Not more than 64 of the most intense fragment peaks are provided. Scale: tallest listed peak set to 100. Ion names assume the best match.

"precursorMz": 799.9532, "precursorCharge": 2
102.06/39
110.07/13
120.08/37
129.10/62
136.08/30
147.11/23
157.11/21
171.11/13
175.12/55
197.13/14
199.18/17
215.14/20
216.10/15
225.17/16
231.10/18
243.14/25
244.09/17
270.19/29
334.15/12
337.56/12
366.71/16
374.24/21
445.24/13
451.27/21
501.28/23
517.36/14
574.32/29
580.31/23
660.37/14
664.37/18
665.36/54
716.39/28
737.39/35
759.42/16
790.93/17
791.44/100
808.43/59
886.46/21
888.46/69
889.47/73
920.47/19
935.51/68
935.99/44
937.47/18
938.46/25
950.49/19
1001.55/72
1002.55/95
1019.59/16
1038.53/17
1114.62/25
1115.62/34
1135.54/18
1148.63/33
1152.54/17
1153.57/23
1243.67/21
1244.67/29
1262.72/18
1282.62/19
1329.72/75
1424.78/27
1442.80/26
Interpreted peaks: y1 at 175.12 | y3 at 451.27 | y4 at 580.31 | y7 at 935.51 | y11 at 1329.72 | y11(2+) at 665.36 | y12 at 1442.80 | b2 at 270.19 | b6 at 664.37 | b9 at 1019.59 | b10 at 1148.63 | b12 at 1424.78 | y1-18 at 157.11 | b9-17 at 1002.55 | b11-17 at 1244.67 | precursor-17(2+) at 791.44 | E immonium at 102.06 | Y immonium at 136.08
What it could be:
* RLPPAELLEELYR	almost certain, 99%
Modified residues: none
Calculated monoisotopic mass: 1597.8828 Da
Precursor mass error: +5.7 ppm
Matched intensity: 40%
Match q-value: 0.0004

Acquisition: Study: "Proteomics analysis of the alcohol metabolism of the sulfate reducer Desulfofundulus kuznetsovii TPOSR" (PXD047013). The sample under study is from Desulfofundulus sp. TPOSR. Digest: trypsin. Peptides were fragmented with HCD and the spectra were recorded on Orbitrap Exploris 480.